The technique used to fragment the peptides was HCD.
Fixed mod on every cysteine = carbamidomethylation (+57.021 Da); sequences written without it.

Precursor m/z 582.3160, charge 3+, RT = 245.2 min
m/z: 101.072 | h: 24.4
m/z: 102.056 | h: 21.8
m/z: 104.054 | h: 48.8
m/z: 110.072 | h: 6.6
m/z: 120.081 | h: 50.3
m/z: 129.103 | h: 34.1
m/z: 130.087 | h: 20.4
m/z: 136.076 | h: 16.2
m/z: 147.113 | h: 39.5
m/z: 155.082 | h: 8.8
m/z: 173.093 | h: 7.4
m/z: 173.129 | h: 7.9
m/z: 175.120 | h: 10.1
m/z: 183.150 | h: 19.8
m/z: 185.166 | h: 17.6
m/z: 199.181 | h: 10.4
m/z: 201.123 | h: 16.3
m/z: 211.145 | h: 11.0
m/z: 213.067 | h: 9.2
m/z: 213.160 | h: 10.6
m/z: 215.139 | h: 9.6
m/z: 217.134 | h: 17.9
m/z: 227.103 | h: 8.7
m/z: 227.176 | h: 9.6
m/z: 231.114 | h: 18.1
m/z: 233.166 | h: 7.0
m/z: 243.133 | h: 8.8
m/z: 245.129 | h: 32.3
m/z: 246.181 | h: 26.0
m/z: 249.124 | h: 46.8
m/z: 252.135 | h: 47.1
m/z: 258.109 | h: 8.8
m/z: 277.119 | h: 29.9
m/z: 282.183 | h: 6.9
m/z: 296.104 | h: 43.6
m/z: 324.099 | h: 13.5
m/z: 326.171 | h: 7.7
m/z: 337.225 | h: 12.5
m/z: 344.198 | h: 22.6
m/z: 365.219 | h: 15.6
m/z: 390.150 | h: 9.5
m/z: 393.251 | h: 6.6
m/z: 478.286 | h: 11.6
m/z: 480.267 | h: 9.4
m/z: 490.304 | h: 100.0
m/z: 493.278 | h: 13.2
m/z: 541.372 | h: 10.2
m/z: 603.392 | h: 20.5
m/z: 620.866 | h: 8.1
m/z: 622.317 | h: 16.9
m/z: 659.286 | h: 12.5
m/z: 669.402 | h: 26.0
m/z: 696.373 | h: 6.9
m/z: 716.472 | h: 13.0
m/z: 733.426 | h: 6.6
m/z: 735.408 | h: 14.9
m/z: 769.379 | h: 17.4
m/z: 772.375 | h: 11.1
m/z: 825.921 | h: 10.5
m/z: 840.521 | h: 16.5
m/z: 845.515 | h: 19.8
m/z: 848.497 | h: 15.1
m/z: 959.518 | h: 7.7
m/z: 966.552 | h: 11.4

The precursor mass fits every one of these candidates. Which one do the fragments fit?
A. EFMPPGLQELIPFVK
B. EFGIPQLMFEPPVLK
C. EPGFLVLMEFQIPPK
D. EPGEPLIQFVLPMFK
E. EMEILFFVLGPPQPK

Option A: EFMPPGLQELIPFVK.

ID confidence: very strong, 99%
Annotated peaks: 147.113 -> y1, 246.181 -> y2, 393.251 -> y3, 490.304 -> y4, 603.392 -> y5, 716.472 -> y6, 845.515 -> y7, 620.866 -> y11^2, 669.402 -> y12^2, 277.119 -> b2, 659.286 -> b6, 772.375 -> b7, 129.103 -> y1-H2O, 130.087 -> y1-NH3, 478.286 -> y8-H2O^2, 390.150 -> b3-H2O, 102.056 -> a1, 249.124 -> a2, 155.082 -> int. PG, 183.150 -> int. IP-CO, 199.181 -> int. LI-CO, 211.145 -> int. IP, 215.139 -> int. EL-CO, 217.134 -> int. PF-CO, 227.176 -> int. LI, 243.133 -> int. EL, 245.129 -> int. PF, 252.135 -> int. PPG, 258.109 -> int. QE, 344.198 -> int. PFV, 365.219 -> int. PPGL, 493.278 -> int. PPGLQ, 622.317 -> int. PPGLQE, 101.072 -> immonium Q, 104.054 -> immonium M, 120.081 -> immonium F